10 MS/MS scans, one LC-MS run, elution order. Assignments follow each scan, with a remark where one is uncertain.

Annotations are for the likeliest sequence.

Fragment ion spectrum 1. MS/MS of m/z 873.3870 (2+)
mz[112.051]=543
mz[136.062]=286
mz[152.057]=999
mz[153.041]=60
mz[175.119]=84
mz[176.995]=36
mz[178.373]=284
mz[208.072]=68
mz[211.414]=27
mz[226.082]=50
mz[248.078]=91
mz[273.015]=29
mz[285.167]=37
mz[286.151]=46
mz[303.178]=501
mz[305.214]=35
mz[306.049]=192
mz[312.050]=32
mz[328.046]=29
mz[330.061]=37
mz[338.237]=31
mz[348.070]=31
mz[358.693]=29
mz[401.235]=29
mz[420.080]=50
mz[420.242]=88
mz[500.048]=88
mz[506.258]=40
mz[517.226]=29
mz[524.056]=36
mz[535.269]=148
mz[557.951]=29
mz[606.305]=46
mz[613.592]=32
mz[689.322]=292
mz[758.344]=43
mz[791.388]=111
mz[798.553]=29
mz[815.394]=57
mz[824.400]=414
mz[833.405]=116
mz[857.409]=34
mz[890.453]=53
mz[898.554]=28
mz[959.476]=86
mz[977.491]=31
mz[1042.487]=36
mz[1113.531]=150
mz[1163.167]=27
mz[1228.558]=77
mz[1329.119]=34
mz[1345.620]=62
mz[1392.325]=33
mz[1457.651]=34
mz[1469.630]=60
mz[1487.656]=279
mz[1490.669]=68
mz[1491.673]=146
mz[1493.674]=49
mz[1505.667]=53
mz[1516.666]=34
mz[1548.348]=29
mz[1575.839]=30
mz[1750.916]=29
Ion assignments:
  175.119 y1
  303.178 y2
  689.322 y6
  420.242 b1
  535.269 b2
  606.305 b3
  791.388 b5
  890.453 b6
  285.167 y2-H2O
  286.151 y2-NH3
  758.344 y7-H3PO4
  857.409 y8-H3PO4
  1042.487 y10-H3PO4
  1113.531 y11-H3PO4
  1228.558 y12-H3PO4
  959.476 b7-H3PO4
  1345.620 b11-H3PO4
  824.400 p-H3PO4^2
  305.214 cleaved tag
Candidate: [TMTpro]-DDAGQVS[Phospho]PSSDQR
Probability: 95%
PTMs: a TMTpro tag on the N-terminus and phosphorylation on S7; Protein match: Synemin (Synm, Q70IV5)

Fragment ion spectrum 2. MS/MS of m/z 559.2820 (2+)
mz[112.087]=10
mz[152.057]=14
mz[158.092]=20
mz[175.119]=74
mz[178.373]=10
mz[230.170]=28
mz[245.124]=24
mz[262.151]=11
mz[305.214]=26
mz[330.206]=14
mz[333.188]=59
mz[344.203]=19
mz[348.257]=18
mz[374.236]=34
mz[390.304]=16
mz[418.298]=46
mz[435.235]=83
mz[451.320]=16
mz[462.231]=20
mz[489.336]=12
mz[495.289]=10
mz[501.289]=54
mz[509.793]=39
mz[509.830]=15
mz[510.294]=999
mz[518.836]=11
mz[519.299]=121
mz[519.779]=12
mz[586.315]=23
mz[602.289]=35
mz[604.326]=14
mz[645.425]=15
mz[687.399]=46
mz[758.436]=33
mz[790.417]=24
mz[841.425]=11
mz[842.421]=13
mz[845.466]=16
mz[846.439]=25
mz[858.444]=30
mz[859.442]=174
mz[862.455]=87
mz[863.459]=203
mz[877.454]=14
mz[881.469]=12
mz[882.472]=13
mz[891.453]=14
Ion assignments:
  175.119 y1
  262.151 y2
  333.188 y3
  462.231 y4
  418.298 b1
  489.336 b2
  158.092 y1-NH3
  245.124 y2-NH3
  602.289 y6-H3PO4
  687.399 b4-H3PO4
  758.436 b5-H3PO4
  845.466 b6-H3PO4
  390.304 a1
  510.294 p-H3PO4^2
  112.087 R-NH3 immonium
  305.214 cleaved tag
Candidate: [TMTpro]-IAS[Phospho]EASR
Probability: 90%
PTMs: a TMTpro tag on the N-terminus and phosphorylation on S3

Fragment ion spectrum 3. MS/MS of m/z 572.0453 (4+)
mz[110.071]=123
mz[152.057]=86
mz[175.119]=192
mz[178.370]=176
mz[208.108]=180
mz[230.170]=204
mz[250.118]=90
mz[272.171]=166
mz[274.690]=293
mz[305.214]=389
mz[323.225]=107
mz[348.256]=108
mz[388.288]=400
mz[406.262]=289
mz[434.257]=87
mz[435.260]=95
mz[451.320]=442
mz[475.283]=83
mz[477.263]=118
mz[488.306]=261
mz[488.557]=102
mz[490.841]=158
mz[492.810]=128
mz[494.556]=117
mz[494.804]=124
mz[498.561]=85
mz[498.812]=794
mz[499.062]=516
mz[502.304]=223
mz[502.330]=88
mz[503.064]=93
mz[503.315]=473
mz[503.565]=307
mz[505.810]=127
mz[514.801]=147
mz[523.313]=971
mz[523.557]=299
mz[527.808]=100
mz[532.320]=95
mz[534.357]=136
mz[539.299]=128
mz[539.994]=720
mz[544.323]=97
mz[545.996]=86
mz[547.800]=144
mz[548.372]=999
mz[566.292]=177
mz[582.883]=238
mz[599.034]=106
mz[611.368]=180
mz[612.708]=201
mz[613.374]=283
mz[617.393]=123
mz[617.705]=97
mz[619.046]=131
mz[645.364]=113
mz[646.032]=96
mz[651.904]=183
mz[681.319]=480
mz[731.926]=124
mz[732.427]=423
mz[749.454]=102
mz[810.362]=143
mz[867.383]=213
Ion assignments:
  451.320 y1
  548.372 y2
  274.690 y2^2
  490.841 y3^2
  534.357 y4^2
  582.883 y5^2
  406.262 b1
  566.292 b2
  681.319 b3
  810.362 b4
  867.383 b5
  617.393 y6-H3PO4^2
  305.214 cleaved tag
Candidate: [TMTpro]-TC[Carbamidomethyl]DEGSS[Phospho]PSK[TMTpro]PK[TMTpro]
Probability: 95%
PTMs: a TMTpro tag on the N-terminus, carbamidomethylation on C2, phosphorylation on S7, a TMTpro tag on K10 and a TMTpro tag on K12; Protein match: NK-tumor recognition protein (Nktr, P30415)

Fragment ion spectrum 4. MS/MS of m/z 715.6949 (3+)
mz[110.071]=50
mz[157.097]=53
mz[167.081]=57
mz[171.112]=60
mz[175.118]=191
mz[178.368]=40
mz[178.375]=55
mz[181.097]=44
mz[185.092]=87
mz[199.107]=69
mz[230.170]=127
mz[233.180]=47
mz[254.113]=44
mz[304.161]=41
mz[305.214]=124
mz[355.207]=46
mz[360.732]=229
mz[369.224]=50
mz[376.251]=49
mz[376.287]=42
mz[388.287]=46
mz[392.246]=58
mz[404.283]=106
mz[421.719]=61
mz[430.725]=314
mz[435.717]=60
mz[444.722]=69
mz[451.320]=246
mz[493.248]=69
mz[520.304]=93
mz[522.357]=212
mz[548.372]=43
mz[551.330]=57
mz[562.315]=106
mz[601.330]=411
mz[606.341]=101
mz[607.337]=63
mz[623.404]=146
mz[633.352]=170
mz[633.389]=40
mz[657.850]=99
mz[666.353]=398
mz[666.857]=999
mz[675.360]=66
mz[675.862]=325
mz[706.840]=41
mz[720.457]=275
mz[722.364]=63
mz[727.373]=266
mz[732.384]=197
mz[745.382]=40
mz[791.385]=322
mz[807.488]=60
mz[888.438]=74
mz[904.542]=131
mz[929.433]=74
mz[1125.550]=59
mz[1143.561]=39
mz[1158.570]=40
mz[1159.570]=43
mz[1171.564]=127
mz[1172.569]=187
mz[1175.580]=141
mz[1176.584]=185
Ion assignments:
  451.320 y1
  522.357 y2
  623.404 y3
  720.457 y4
  360.732 y4^2
  807.488 y5
  904.542 y6
  392.246 b1
  520.304 b2
  607.337 b3
  722.364 b4
  791.385 b5-H3PO4
  888.438 b6-H3PO4
  1143.561 b9-H3PO4
  305.214 cleaved tag
Candidate: [TMTpro]-SQSDS[Phospho]PPASPSPTAK[TMTpro]
Probability: 99%
PTMs: a TMTpro tag on the N-terminus, phosphorylation on S5 and a TMTpro tag on K15; Protein match: Protein phosphatase 1, regulatory subunit 12B (Ppp1r12b, A0A571BGD8)

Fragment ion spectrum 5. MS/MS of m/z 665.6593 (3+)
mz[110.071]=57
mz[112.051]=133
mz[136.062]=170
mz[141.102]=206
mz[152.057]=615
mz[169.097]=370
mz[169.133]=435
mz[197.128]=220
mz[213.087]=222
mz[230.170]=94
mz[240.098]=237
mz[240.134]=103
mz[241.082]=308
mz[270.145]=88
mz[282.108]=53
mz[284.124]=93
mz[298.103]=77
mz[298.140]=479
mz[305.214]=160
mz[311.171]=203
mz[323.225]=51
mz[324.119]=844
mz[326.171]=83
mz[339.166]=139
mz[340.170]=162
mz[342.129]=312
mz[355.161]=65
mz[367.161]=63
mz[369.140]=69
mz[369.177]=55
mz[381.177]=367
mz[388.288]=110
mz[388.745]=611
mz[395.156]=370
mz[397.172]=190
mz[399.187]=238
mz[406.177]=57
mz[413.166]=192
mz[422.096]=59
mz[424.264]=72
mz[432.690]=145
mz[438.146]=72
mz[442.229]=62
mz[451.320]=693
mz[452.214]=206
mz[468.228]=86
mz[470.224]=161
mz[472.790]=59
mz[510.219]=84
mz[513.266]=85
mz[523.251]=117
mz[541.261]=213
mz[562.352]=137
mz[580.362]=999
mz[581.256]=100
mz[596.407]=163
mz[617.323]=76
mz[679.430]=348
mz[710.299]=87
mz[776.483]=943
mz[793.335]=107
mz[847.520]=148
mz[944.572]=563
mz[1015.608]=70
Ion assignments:
  451.320 y1
  580.362 y2
  679.430 y3
  776.483 y4
  388.745 y4^2
  847.520 y5
  424.264 y5^2
  944.572 y6
  472.790 y6^2
  1015.608 y7
  562.352 y2-H2O
  241.082 b2-H3PO4
  342.129 b3-H3PO4
  422.096 b3-H2O
  413.166 b4-H3PO4
  510.219 b5-H3PO4
  581.256 b6-H3PO4
  710.299 b7-H3PO4
  141.102 internal-AP-CO
  169.097 internal-AP
  169.133 internal-PV-CO
  197.128 internal-PV
  240.134 internal-APA
  270.145 internal-TAP
  298.140 internal-PAE
  311.171 internal-AAPA
  326.171 internal-PVE
  369.177 internal-APAE
  399.187 internal-ETAP
  470.224 internal-PAETA
  541.261 internal-PAETAA
  305.214 cleaved tag
Candidate: [Acetyl]-S[Phospho]ETAPAETAAPAPVEK[TMTpro]
Probability: 90%
Not ruled out: [Acetyl]-SET[Phospho]APAETAAPAPVEK[TMTpro] - 10%
The doubt is over which residue is modified.
PTMs: acetylation on the N-terminus, phosphorylation on S1 and a TMTpro tag on K16

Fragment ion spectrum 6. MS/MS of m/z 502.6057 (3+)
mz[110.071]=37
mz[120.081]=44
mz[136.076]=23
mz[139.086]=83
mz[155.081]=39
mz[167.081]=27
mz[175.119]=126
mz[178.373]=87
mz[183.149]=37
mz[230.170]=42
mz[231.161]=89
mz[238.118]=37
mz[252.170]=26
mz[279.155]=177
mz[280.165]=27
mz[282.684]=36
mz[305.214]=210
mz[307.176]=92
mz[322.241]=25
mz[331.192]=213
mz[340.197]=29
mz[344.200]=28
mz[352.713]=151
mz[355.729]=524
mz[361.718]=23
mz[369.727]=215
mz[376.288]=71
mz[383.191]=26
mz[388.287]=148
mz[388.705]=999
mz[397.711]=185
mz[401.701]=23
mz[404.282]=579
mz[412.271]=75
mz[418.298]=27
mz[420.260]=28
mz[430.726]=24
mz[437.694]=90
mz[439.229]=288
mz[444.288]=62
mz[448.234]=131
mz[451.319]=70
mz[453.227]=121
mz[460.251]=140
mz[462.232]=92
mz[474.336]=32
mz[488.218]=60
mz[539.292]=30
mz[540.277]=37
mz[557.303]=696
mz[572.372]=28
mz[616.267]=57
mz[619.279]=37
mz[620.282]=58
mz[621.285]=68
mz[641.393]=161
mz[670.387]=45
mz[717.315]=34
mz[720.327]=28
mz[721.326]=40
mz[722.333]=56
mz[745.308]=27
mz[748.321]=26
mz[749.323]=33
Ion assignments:
  175.119 y1
  460.251 y4
  557.303 y5
  279.155 y5^2
  670.387 y6
  404.282 b1
  572.372 b3
  539.292 y5-H2O
  540.277 y5-NH3
  641.393 b4-H3PO4
  376.288 a1
  383.191 internal-PGLD
  305.214 cleaved tag
Candidate: [TMTpro]-VPAS[Phospho]PLPGLDR
Probability: 99%
PTMs: a TMTpro tag on the N-terminus and phosphorylation on S4; Protein match: Serine/threonine-protein kinase MARK2 (Mark2, Q05512)

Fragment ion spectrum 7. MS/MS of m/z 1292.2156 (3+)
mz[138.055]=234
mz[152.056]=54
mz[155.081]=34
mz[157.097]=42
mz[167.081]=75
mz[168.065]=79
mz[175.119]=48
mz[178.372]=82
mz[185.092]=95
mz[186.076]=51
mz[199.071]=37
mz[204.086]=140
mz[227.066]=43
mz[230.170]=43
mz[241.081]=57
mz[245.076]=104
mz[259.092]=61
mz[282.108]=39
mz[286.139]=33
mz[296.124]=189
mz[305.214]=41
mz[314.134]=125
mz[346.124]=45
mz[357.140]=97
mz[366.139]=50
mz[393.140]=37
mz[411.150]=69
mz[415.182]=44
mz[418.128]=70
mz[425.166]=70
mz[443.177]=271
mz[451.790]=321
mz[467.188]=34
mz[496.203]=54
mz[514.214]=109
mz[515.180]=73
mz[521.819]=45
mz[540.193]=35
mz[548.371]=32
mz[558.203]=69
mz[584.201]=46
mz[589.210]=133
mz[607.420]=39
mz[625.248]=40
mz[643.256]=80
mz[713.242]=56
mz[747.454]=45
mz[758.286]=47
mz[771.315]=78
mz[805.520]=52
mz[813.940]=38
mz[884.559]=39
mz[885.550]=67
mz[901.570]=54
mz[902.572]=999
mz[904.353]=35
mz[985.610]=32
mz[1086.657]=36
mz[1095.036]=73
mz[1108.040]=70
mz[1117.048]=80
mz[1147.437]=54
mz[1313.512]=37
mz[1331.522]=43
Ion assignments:
  175.119 y1
  607.420 y2
  805.520 y4
  902.572 y5
  451.790 y5^2
  418.128 b3
  515.180 b4
  884.559 y5-H2O
  885.550 y5-NH3
  985.610 y6-H3PO4
  1086.657 y7-H3PO4
  1117.048 y19-H3PO4^2
  584.201 b5-H2O
  713.242 b6-H2O
  296.124 internal-PSE-H2O
  314.134 internal-PSE
  346.124 internal-SEE
  357.140 internal-PSGD
  443.177 internal-PSEE
  514.214 internal-PSEEA
  589.210 internal-PGMGMD
  643.256 internal-PSEEAE
  305.214 cleaved tag
Candidate: [Acetyl]-MEDPSEEAEQPSGDPGMGMDSVEAGDTT[Phospho]PPTK[TMTpro]R
Probability: 75%
Not ruled out: [Acetyl]-MEDPSEEAEQPSGDPGMGMDS[Phospho]VEAGDTTPPTK[TMTpro]R - 5%; [Acetyl]-MEDPSEEAEQPSGDPGMGMDSVEAGDT[Phospho]TPPTK[TMTpro]R - 5%
The doubt is over which residue is modified.
Protein match: Phosphatase and actin regulator 4 (Phactr4, Q501J7)

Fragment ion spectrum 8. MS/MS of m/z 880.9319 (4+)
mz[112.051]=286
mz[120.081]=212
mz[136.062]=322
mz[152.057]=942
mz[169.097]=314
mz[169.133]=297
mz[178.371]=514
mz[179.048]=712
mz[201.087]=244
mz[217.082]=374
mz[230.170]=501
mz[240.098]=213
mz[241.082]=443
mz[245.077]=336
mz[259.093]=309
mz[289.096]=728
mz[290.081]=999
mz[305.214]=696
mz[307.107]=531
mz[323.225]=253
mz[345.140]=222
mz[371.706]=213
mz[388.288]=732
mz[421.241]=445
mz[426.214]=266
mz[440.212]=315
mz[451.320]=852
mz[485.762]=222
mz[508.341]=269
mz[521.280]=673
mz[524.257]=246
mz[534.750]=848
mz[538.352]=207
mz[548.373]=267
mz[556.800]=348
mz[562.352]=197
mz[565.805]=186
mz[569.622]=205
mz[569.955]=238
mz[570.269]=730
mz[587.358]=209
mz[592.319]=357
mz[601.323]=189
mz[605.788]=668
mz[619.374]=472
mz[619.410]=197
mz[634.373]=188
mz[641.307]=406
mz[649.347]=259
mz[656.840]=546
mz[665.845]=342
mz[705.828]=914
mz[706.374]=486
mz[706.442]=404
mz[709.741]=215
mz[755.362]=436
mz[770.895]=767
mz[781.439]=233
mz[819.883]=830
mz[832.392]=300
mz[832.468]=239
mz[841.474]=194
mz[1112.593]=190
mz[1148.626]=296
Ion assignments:
  179.048 y1
  307.107 y2
  440.212 b5^2
  524.257 b7^2
  605.788 b8^2
  641.307 b9^2
  705.828 b10^2
  755.362 b11^2
  819.883 b12^2
  289.096 y2-H2O
  290.081 y2-NH3
  587.358 b3-H3PO4
  781.439 b5-H3PO4
  1112.593 b8-H3PO4
  556.800 b8-H3PO4^2
  592.319 b9-H3PO4^2
  656.840 b10-H3PO4^2
  706.374 b11-H3PO4^2
  770.895 b12-H3PO4^2
  345.140 internal-SEQ
  619.374 internal-GEK[TMTpro]
  120.081 F immonium
  305.214 cleaved tag
Candidate: [TMTpro]-RGS[Phospho]GHPAYAEVEPVGEK[TMTpro]EGFIVSEQC[Carbamidomethyl]
Probability: 90%
PTMs: a TMTpro tag on the N-terminus, phosphorylation on S3, a TMTpro tag on K17 and carbamidomethylation on C26; Protein match: Plexin domain-containing protein 2 (Plxdc2, Q9DC11)

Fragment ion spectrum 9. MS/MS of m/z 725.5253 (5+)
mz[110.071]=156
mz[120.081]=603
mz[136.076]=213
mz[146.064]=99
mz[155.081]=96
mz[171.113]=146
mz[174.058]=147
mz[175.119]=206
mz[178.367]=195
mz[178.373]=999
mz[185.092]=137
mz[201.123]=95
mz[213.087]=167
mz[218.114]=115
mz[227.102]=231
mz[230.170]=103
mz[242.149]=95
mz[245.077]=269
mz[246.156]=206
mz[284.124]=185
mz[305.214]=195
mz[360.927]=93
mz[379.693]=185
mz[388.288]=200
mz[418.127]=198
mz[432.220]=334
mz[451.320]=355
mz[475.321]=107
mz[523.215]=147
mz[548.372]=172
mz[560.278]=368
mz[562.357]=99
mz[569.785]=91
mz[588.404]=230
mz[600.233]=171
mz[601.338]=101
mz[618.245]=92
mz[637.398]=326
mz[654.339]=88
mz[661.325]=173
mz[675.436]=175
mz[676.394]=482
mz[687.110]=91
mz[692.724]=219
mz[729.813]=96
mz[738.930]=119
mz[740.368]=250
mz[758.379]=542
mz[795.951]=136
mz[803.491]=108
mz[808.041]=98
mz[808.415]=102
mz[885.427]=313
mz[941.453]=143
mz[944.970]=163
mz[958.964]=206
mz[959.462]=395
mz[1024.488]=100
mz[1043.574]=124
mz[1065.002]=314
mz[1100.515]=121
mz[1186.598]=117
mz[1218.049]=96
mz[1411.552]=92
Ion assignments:
  175.119 y1
  246.156 y2
  432.220 y4
  560.278 y5
  661.325 y6
  758.379 y7
  379.693 y7^2
  174.058 b1
  418.127 b3
  618.245 b5
  885.427 b15^2
  958.964 b16^2
  1065.002 b18^2
  1100.515 b19^2
  740.368 y7-H2O
  600.233 b5-H2O
  146.064 a1
  284.124 internal-PDA
  110.071 H immonium
  120.081 F immonium
  136.076 Y immonium
  959.462 b16^2 M+1
Candidate: [Acetyl]-MEDVTLHIVERPYSGFPDASS[Phospho]EGPEPTQGEAR
Probability: 60%
Not ruled out: [Acetyl]-MEDVTLHIVERPYSGFPDAS[Phospho]SEGPEPTQGEAR - 25%
The doubt is over which residue is modified.
Protein match: Caveolae-associated protein 1 (Cavin1, O54724)

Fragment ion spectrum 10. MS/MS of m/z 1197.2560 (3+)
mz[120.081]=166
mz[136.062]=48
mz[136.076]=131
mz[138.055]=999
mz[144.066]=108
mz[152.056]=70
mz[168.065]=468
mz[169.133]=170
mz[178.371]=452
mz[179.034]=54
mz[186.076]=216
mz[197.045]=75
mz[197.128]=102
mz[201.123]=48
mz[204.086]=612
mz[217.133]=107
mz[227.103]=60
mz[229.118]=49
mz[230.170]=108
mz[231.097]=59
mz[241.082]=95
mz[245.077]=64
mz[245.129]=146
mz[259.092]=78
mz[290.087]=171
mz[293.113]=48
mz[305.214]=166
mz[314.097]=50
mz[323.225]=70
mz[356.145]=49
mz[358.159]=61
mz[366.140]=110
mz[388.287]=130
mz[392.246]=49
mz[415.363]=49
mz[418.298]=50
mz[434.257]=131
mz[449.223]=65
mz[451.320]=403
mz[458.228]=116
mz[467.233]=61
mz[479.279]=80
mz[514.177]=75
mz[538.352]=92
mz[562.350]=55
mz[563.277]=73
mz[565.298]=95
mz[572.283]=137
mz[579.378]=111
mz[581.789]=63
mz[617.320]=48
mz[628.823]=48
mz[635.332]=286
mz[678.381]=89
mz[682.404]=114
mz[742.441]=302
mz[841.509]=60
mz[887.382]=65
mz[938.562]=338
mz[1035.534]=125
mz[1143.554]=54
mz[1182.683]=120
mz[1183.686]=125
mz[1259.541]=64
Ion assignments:
  451.320 y1
  579.378 y2
  742.441 y3
  841.509 y4
  938.562 y5
  1182.683 y7
  392.246 b1
  479.279 b2
  887.382 b6
  1259.541 b10
  562.350 y2-NH3
  635.332 b4-H3PO4
  356.145 internal-EEP
  358.159 internal-LED
  120.081 F immonium
  136.076 Y immonium
  305.214 cleaved tag
  1183.686 y7 M+1
Candidate: [TMTpro]-SSSS[Phospho]PGGSLDLVSALEDYEEPFPVYQK[TMTpro]
Probability: 70%
Not ruled out: [TMTpro]-SSS[Phospho]SPGGSLDLVSALEDYEEPFPVYQK[TMTpro] - 20%
The doubt is over which residue is modified.

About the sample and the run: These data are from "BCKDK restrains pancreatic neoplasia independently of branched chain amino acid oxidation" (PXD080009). Biological source: Mus musculus. Sample conditions: material: pancreas tissue; extract: phosphopeptide enrichment (Fe-NTA). The peptides come from proteins digested with trypsin. Note that the data were acquired on Orbitrap Fusion Lumos with HCD fragmentation.